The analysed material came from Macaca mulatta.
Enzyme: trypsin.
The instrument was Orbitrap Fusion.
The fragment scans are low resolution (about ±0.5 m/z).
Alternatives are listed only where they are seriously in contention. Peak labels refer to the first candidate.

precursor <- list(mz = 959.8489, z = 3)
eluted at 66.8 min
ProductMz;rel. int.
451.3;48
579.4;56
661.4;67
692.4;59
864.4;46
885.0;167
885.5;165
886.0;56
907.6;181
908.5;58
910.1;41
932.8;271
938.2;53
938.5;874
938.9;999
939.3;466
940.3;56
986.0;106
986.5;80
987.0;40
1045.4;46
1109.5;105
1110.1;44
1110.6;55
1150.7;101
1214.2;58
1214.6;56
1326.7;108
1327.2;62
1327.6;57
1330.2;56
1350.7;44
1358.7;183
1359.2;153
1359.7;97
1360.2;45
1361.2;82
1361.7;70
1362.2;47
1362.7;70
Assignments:
451.3 y1
579.4 y2
692.4 y3
907.6 y5
1150.7 y7
885.0 y9²⁺
661.4 b3
1109.5 b7
864.4 b9²⁺
986.0 b11²⁺
908.5 y5 M+1
Potential peptides:
  (+304.21)-QVEGM(+15.99)EDWK(+304.21)QDSQLQK(+304.21) [highly likely]
Modified residues: a TMTpro tag on the N-terminus, oxidation on M5, a TMTpro tag on K9 and a TMTpro tag on K16
Molecular formula: C106[13C]21H204N26[15N]6O40S
Calculated mass: 2876.5160 Da
Mass error: +3.1 ppm
Bond coverage: 7 of 15
Residues the ladder does not order: Q1-E3, G4-D7, W8-K9, Q10-D11, S12-Q13